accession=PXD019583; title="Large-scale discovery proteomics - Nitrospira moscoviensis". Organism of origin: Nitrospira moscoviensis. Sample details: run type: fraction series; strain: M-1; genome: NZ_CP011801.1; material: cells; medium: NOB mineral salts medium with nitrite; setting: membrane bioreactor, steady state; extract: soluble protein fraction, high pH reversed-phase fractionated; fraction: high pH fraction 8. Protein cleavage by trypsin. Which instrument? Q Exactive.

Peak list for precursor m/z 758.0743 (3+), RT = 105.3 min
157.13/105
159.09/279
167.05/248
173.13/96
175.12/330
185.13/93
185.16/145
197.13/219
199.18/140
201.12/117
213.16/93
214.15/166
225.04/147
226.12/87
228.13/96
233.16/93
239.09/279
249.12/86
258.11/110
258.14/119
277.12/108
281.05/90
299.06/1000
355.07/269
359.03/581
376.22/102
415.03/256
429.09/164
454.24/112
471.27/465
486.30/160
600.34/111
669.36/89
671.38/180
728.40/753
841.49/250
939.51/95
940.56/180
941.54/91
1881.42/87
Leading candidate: GAEQVIAYVAAGMAVLGTVPAQR - 90%
PTMs: none; Calculated monoisotopic mass: 2271.2045 Da; Matched intensity: 32%; Bonds covered: 8 of 22; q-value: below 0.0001; Organism: Nitrospira moscoviensis; Residues the ladder does not order: G1-E3, Q4-A7, Y8-A14, T18-V19, P20-Q22
Fragment annotation: 175.12 = y1, 471.27 = y4, 671.38 = y6, 728.40 = y7, 841.49 = y8, 940.56 = y9, 258.11 = b3, 669.36 = b7, 454.24 = y4-NH3, 258.14 = int. GTV